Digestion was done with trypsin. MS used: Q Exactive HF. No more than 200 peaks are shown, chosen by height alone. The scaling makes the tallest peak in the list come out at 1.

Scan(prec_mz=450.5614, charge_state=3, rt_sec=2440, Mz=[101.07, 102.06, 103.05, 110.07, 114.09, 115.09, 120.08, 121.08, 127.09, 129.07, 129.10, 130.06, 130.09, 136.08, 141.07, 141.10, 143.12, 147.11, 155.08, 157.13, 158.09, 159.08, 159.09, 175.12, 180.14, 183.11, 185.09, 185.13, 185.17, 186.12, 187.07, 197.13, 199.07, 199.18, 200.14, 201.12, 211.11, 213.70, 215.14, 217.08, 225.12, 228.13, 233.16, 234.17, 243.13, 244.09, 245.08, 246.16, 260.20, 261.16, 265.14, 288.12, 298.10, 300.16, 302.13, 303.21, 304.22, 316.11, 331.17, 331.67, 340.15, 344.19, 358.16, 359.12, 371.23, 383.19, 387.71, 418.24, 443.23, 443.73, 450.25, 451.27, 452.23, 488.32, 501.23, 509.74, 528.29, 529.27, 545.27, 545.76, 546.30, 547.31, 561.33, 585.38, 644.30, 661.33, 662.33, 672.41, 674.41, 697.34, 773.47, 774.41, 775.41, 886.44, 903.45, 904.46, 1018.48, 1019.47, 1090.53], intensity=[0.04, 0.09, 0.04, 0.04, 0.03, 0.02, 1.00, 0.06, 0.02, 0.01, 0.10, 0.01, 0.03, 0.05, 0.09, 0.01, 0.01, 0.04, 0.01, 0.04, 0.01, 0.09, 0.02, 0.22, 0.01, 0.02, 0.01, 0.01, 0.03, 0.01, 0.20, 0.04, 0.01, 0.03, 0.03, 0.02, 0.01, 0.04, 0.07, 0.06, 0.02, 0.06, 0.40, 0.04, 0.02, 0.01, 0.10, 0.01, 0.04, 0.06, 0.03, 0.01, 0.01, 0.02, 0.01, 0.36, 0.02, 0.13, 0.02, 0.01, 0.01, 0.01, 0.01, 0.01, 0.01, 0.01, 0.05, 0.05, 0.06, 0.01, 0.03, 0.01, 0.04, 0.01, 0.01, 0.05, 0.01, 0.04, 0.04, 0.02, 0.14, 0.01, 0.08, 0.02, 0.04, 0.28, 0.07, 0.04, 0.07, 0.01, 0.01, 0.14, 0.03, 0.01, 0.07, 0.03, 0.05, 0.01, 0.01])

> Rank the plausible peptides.
FIADELDQDKR
ID confidence: 0.99

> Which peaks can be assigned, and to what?
y1 at 175.12, y2 at 303.21, y3 at 418.24, y4 at 546.30, y5 at 661.33, y5(2+) at 331.17, y6 at 774.41, y6(2+) at 387.71, y7 at 903.45, y7(2+) at 452.23, y8 at 1018.48, y8(2+) at 509.74, y9(2+) at 545.27, b2 at 261.16, y1-NH3 at 158.09, y4-H2O at 528.29, y4-NH3 at 529.27, y4-NH3(2+) at 265.14, y5-NH3 at 644.30, y7-H2O(2+) at 443.23, y8-NH3(2+) at 501.23, a2 at 233.16, IA-CO internal at 157.13, AD-CO internal at 159.08, IA internal at 185.13, AD internal at 187.07, EL-CO internal at 215.14, DE-CO internal at 217.08, EL-H2O internal at 225.12, EL internal at 243.13, DQ internal at 244.09, DE internal at 245.08, ADE-H2O internal at 298.10, IAD internal at 300.16, ADE internal at 316.11, DEL-H2O internal at 340.15, DEL internal at 358.16, DQD internal at 359.12, imm. Q at 101.07, imm. E at 102.06, imm. F at 120.08, imm. F iso1 at 121.08, a2 iso1 at 234.17, y2 iso1 at 304.22, y5(2+) iso1 at 331.67, y7-H2O(2+) iso1 at 443.73, y5 iso1 at 662.33, y6 iso1 at 775.41, y7 iso1 at 904.46